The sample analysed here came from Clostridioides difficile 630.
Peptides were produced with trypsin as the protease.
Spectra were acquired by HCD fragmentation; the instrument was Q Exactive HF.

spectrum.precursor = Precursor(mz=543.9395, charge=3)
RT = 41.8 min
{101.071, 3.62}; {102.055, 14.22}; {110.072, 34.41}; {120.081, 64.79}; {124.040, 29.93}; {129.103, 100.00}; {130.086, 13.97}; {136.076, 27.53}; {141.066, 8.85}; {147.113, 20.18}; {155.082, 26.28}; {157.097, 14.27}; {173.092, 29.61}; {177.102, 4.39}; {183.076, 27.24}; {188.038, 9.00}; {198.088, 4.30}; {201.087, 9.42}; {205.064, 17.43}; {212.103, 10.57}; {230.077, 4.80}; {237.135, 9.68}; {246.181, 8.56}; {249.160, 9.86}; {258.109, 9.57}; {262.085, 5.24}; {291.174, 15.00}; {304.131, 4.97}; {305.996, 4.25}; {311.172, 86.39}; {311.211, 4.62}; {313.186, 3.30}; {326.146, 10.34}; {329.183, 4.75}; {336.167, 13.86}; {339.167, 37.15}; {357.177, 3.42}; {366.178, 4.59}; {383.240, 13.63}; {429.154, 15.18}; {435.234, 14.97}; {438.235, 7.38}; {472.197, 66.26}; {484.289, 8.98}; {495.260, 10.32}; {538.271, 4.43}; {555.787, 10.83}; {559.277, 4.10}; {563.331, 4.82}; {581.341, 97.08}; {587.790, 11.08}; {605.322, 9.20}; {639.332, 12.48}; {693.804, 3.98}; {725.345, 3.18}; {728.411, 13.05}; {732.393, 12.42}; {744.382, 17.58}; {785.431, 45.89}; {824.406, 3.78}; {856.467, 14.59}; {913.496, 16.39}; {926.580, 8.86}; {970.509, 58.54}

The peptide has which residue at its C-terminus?
Lysine, i.e. K.

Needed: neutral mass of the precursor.
1628.797 Da, from (m/z − 1.00728) × 3.

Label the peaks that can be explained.
147.113 y1 +K, 246.181 y2 +V, 383.240 y3 +H, 484.289 y4 +T, 581.341 y5 +P, 291.174 y5++, 728.411 y6 +F, 785.431 y7 +G, 856.467 y8 +A, 913.496 y9 +G, 970.509 y10 +G, 559.277 y11++ +M(+15.99), 587.790 y12++ +G, 201.087 b2 +EA, 258.109 b3 +G, 357.177 b4 +V, 129.103 y1-H2O, 130.086 y1-NH3, 563.331 y5-H2O, 555.787 y12-CH4SO++, 183.076 b2-H2O, 339.167 b4-H2O, 438.235 b5-H2O, 495.260 b6-H2O, 102.055 a1, 173.092 a2, 329.183 a4, 157.097 GV internal, 205.064 GM(+15.99) internal, 237.135 HV internal, 262.085 GM(+15.99)G internal, 304.131 VGM(+15.99) internal, 313.186 GVVG internal, 336.167 PTH internal, 435.234 PTHV internal, 110.072 imm(H), 120.081 imm(F)

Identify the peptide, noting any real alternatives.
#1 EAGVVGM(+15.99)GGAGFPTHVK (very strong, 99%)

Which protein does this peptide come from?
Electron transfer protein (prdC, Q17ZZ2), residues 85 to 101.

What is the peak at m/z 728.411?
At m/z 728.411 the ion is y6, which denotes the last 6 residues (FPTHVK), charge 1+.